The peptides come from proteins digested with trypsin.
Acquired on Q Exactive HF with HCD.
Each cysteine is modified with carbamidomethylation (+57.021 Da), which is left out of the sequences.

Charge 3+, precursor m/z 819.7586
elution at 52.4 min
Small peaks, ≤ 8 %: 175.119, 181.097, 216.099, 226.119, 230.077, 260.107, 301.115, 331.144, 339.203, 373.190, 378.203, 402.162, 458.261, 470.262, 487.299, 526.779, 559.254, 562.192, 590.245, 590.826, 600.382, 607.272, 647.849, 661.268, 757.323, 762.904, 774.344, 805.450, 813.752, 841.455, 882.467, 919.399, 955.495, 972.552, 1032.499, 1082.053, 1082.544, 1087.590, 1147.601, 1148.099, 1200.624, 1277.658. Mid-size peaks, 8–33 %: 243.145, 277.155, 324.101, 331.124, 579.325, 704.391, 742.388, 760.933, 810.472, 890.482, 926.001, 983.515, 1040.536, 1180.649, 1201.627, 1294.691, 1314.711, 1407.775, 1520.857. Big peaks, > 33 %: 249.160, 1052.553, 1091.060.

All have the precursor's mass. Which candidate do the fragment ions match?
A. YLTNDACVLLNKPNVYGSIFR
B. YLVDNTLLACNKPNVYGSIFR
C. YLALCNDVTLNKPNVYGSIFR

Result: A, YLTNDACVLLNKPNVYGSIFR.

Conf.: 0.99
Peak annotations:
y1	175.12
internal-TN	216.10
internal-ND	230.08
internal-NK	243.15
a2	249.16
internal-CV	260.11
b2	277.16
internal-NDA	301.12
internal-TND	331.12
internal-ACV	331.14
internal-CVL	373.19
b3	378.20
internal-TNDA	402.16
y9^2	526.78
y5	579.33
b5-NH3	590.25
y10^2	590.83
b5	607.27
y11^2	647.85
y12^2	704.39
y6	742.39
y13^2	760.93
y14^2	810.47
precursor-H2O^3	813.75
y7	841.46
y15^2	890.48
b8-H2O	919.40
y16^2	926.00
y8	955.50
y17^2	983.52
y18^2	1040.54
y9	1052.55
y19-H2O^2	1082.05
y19-NH3^2	1082.54
y19^2	1091.06
y20^2	1147.60
y20^2+i	1148.10
y10	1180.65
y11-NH3	1277.66
y11	1294.69
y12	1407.78
y13	1520.86